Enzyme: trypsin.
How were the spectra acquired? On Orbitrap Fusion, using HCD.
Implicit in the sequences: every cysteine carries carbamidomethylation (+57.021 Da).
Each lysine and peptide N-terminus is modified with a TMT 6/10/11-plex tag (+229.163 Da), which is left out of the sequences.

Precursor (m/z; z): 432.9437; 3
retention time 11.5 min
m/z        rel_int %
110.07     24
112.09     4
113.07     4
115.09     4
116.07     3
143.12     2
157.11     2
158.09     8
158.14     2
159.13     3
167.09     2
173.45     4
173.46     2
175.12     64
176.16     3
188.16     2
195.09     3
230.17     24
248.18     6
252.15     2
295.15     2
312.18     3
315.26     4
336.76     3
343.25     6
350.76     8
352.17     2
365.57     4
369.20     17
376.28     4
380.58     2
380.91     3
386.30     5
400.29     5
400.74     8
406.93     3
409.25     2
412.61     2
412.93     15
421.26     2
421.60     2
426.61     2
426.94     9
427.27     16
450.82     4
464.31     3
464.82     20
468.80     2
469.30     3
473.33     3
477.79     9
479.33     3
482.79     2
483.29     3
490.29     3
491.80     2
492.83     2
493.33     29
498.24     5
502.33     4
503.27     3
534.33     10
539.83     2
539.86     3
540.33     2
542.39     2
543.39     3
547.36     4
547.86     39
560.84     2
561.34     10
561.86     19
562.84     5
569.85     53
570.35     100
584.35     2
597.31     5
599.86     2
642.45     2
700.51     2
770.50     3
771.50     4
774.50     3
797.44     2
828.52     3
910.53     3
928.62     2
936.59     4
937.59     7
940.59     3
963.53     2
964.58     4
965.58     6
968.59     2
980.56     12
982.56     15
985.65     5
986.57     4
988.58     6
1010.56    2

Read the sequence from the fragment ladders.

The precursor sits at m/z 432.9437 with charge 3+, so the neutral mass is 1295.809 Da.

Reading from the C-terminal end, the y series starts at water plus a proton (19.018):
y1 175.12: +156.10 = R
y2 312.18: +137.06 = H
y3 369.20: +57.02 = G
y4 498.24: +129.04 = E
y5 597.31: +99.07 = V
Last y -> MH+ (whole peptide): 699.51 = possibly K(+229.16) + L/I, after taking off the terminal +229.16 (order not shown)

Here is the b series, read from the N-terminus and starting from a proton (1.007):
b1 343.25: +342.24 = L/I with the terminal +229.16
b2 700.51: +357.26 = K(+229.16)
b4 928.62: +228.11 = possibly D + L/I, or E + V, or M + P (order not shown)
Subtract the last b ion from the whole peptide (MH+, less water): 350.19 = an unread stretch

Record: peptide LKVEGHR, matched; mass 1295.808 Da, calculated. Caveat: nothing in these steps tells L from I.

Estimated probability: 0.99
Assigned peaks: 110.07 is Imm-H, 112.09 is Imm-R-NH3, 157.11 is y_1-H2O, 158.09 is y_1-NH3, 175.12 is y_1, 230.17 is intact tag, 295.15 is y_2-NH3, 312.18 is y_2, 315.26 is a_1, 343.25 is b_1, 350.76 is b_2++, 352.17 is y_3-NH3, 369.20 is y_3, 400.29 is b_3++, 426.94 is parent-H2O+++, 427.27 is parent-NH3+++, 464.82 is b_4++, 477.79 is y_6++, 493.33 is b_5++, 498.24 is y_4, 561.86 is b_6++, 597.31 is y_5, 700.51 is b_2, 928.62 is b_4